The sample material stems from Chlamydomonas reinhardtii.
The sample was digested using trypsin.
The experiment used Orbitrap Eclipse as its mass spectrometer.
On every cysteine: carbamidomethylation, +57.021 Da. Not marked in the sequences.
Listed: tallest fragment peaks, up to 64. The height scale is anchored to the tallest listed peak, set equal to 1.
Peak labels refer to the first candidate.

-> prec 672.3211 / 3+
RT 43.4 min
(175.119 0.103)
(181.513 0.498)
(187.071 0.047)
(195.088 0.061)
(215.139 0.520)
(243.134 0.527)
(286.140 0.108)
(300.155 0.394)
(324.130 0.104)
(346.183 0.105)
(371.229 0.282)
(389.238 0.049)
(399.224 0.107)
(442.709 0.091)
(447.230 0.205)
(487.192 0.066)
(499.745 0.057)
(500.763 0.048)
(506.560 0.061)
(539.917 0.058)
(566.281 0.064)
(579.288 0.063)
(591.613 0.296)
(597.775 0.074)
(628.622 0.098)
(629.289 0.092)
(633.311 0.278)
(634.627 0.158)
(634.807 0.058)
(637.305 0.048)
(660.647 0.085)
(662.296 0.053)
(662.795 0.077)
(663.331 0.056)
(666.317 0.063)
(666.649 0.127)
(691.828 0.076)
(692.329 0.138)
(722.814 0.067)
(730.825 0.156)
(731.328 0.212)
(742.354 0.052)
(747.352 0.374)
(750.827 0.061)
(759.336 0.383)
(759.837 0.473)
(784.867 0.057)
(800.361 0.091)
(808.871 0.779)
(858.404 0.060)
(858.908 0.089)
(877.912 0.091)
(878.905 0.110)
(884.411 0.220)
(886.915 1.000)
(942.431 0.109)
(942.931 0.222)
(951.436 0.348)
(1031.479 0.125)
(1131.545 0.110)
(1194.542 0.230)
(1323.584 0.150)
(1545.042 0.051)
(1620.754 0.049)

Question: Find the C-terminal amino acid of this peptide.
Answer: The residue is arginine (R).

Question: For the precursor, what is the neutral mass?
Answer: The neutral mass is 2013.941 Da, from (m/z − 1.00728) × 3.

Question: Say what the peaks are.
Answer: 886.92 = y15^2, 808.87 = y13^2, 243.13 = b2, 215.14 = a2, 759.84 = y12^2 13C, 300.16 = b3, 759.34 = y12^2, 747.35 = y6, 951.44 = y16^2, 591.61 = y15^3, 371.23 = a4, 633.31 = y5, 1194.54 = y9, 942.93 = y16-NH3^2, 884.41 = y7, 731.33 = y11^2 13C, 447.23 = y4, 634.63 = y16^3, 730.83 = y11^2, 1323.58 = y10, 666.65 = p-NH3^3, 1031.48 = y8, 1131.55 = b10, 942.43 = y16-H2O^2, 286.14 = internal EGV, 399.22 = b4, 346.18 = y3, 324.13 = internal GHE, 175.12 = y1, 877.91 = y15-H2O^2, 442.71 = y7^2, 800.36 = y13-NH3^2, 858.91 = y14^2 13C, 662.80 = y10^2 13C, 691.83 = b12^2, 597.78 = y9^2, 487.19 = internal GHEY, 566.28 = b10^2, 666.32 = p-H2O^3, 750.83 = y12-NH3^2, 195.09 = internal GH, 858.40 = y14^2, 634.81 = b11^2, 784.87 = b13^2, 662.30 = y10^2, 187.07 = internal EG

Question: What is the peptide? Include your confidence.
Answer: LEGVVGHEYFHNWTGNR (prob. 0.99)